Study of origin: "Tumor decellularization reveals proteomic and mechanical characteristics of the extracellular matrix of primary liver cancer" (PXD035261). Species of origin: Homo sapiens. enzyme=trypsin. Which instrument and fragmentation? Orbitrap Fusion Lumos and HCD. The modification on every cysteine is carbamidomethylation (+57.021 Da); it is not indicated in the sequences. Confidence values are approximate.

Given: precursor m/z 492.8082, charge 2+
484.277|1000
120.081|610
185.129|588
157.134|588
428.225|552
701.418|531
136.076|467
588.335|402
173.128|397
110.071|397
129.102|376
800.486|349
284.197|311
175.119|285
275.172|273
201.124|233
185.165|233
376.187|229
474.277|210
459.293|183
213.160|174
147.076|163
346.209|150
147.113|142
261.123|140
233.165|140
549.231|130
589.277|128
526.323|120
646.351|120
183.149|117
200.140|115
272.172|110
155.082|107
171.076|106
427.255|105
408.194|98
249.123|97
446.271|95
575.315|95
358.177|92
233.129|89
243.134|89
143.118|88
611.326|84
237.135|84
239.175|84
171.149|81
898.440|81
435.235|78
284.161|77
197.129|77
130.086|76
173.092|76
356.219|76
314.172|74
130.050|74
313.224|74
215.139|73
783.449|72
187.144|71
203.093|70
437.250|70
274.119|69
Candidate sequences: {"ALVLELAKQ": 0.99}
Mods: none | Elemental formula: C45H81N11O13 | Calculated monoisotopic mass: 983.6015 Da | Bond coverage: 7 of 8 | Organism: Homo sapiens | Observed mass: 983.602 Da | Peptide ends: one end was not made by the enzyme | Residues the ladder does not order: A1-L2
What each peak is:
- y1-NH3+, 130.050
- y1+, 147.076
- a2+, 157.134
- b2+, 185.129
- y2+, 275.172
- b3+, 284.197
- internal LAK, 313.224
- internal ELA, 314.172
- y3+, 346.209
- internal LEL, 356.219
- internal LELA, 427.255
- y4+, 459.293
- b5+, 526.323
- y5+, 588.335
- y6+, 701.418
- y7+, 800.486